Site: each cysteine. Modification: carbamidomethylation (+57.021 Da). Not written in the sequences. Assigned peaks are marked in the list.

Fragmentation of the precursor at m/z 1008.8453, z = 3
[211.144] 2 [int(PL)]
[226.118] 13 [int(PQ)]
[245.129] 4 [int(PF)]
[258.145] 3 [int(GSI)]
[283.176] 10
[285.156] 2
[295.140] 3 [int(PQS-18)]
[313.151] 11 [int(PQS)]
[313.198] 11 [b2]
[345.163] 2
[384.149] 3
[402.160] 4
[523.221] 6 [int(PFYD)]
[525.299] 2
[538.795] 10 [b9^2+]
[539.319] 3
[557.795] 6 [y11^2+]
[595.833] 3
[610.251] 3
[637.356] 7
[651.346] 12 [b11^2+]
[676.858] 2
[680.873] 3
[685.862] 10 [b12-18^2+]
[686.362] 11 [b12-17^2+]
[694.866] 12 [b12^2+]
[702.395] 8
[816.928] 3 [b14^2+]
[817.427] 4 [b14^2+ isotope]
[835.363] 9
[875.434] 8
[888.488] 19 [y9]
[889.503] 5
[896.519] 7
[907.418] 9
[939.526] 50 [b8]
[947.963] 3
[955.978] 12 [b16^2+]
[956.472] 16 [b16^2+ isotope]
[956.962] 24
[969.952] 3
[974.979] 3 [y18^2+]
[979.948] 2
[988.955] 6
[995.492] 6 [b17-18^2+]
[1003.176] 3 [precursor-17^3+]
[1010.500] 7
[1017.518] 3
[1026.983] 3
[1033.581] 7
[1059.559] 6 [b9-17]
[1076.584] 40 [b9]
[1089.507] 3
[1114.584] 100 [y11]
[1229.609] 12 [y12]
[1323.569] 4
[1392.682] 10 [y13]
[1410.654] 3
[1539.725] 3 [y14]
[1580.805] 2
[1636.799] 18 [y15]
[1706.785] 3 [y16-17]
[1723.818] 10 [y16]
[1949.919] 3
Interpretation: [+43.0058]-IRPLTSLDHPQSPFYDPEGGSITQVAR (90%)
Formula: C133H206N38O43
Bond coverage: 10 of 26
Protein: Spondin-1 (SPON1, Q9HCB6)
Neutral mass: 3023.514 Da

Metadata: Taxonomy: Homo sapiens. Digested with trypsin. The fragmentation method was HCD.